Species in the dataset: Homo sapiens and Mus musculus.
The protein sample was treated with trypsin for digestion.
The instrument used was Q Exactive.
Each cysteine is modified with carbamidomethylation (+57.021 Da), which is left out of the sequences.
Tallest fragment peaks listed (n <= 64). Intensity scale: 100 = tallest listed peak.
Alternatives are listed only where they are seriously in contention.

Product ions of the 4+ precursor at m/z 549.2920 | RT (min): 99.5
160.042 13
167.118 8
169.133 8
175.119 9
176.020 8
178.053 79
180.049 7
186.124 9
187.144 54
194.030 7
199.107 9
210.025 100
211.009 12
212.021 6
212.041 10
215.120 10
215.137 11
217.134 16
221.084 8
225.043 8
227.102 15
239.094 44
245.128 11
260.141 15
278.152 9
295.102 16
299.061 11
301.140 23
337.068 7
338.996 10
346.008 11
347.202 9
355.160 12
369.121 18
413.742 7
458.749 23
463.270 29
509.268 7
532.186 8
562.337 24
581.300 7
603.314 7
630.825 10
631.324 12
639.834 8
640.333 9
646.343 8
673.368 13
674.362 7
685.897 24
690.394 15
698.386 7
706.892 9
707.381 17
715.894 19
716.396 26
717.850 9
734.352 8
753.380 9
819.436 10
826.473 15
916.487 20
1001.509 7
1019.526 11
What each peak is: {"278.152": "y2", "463.270": "y4", "562.337": "y5", "690.394": "y6", "819.436": "y7", "916.487": "y8", "458.749": "y8^2", "509.268": "y9^2", "260.141": "b2", "734.352": "b6", "639.834": "b11^2", "673.368": "y6-NH3", "630.825": "b11-H2O^2", "631.324": "b11-NH3^2", "355.160": "internal PEQ", "603.314": "internal PFTEK", "716.396": "internal PFTEKI", "640.333": "b11^2+i"}
ID: KMPFTEKIMATPEQVGKMK
Match confidence: 0.99
Lower-ranked matches: -
Mods: none
Chemical formula: C97H164N24O27S3
Source protein: X-ray repair cross-complementing protein 6 (XRCC6, P12956)
Location: 445-463
Protein's organism: Homo sapiens
Measured neutral mass: 2193.139 Da
Residues whose order the peaks leave open: K1-M2, P3-E6, K7-A10, G16-K17, M18-K19